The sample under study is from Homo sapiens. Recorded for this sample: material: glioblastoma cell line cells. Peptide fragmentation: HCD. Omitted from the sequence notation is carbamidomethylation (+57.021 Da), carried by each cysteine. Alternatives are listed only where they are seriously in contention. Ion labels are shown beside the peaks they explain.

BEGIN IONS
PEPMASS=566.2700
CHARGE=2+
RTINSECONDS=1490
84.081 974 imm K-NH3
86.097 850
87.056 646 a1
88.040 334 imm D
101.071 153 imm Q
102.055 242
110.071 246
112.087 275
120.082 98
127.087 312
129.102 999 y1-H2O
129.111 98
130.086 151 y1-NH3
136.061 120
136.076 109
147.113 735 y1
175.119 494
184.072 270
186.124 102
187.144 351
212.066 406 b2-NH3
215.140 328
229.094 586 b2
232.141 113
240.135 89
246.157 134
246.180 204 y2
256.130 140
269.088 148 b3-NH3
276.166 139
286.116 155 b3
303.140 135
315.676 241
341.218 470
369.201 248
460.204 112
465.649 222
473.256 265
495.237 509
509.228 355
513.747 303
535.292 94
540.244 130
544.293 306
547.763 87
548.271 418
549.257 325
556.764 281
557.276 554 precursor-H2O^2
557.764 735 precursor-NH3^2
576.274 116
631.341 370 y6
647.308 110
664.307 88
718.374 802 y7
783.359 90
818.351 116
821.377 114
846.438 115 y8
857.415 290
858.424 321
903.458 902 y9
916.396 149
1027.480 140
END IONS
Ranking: {"NNGQSGDNVVK": "probable, 90%"}
Modifications: none | Calculated mass: 1130.5316 Da | Cleavages seen: 6 of 10 | Measured neutral mass: 1130.525 Da